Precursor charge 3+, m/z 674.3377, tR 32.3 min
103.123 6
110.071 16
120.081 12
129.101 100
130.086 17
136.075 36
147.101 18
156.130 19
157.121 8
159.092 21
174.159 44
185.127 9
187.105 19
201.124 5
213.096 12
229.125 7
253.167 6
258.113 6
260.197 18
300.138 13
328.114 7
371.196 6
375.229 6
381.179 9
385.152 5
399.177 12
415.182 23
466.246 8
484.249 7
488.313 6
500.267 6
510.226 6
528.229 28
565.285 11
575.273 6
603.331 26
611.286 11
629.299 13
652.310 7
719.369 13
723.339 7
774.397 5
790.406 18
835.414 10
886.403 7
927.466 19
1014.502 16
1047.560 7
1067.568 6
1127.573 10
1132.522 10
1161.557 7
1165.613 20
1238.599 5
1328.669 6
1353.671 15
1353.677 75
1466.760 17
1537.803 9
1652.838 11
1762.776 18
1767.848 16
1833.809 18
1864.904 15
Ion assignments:
719.369 → y7
790.406 → y8 +A
927.466 → y9 +H
1014.502 → y10 +S
1127.573 → y11 +I
1353.677 → y13 +PE
1466.760 → y14 +L
1537.803 → y15 +A
1652.838 → y16 +D
1767.848 → y17 +D
1864.904 → y18 +P
1238.599 → y12-H2O
129.101 → a2
328.114 → internal-PDD
415.182 → internal-DDAL
110.071 → immonium H
Proposed sequence: VGPDDALPEISHAGDVATTR
Est. probability: 0.99
Modifications: none
Theoretical neutral mass: 2019.9861 Da
Precursor error: +2.5 ppm
Matched intensity: 39%
Specificity: one end was not made by the enzyme
Residues the ladder does not order: V1-G2, P8-E9, G14-R20

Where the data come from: The digest was prepared with trypsin.